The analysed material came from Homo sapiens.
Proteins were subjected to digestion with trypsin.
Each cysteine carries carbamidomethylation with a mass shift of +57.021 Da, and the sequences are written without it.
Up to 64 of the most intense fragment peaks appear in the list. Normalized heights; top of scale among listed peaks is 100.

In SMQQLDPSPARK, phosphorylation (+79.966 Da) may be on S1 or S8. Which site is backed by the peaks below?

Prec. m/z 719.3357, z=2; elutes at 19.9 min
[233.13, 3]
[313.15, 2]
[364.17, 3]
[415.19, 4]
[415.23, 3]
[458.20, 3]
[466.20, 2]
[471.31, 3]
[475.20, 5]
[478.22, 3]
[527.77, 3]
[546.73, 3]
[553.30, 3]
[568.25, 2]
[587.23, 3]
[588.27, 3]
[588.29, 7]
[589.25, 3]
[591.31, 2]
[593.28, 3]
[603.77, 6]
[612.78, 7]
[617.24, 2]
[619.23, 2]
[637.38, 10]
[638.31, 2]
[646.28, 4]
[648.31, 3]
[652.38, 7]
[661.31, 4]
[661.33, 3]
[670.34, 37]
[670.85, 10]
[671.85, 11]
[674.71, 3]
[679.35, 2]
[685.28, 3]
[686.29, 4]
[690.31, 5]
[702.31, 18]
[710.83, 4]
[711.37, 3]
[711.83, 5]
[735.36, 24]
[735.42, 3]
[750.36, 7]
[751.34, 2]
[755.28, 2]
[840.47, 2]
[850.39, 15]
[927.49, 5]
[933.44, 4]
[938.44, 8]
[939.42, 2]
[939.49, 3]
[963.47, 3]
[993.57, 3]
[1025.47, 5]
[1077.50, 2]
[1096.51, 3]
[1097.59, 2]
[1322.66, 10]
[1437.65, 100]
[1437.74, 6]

The assignment to S8 agrees with b5 at 588.29, y6 at 735.36 and y7 at 850.39, while the assignment to S1 does not. The site is S8: SMQQLDPS[Phospho]PARK.

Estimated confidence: high, 99%
What each peak is: 471.31 -> y4; 475.20 -> b4; 588.29 -> b5; 589.25 -> internal PS[Phospho]PAR; 637.38 -> y6-H3PO4; 638.31 -> y5; 646.28 -> b11++; 670.34 -> precursor-H3PO4++; 686.29 -> b6-NH3; 710.83 -> precursor-NH3++; 735.36 -> y6; 850.39 -> y7; 963.47 -> y8; 993.57 -> y9-H3PO4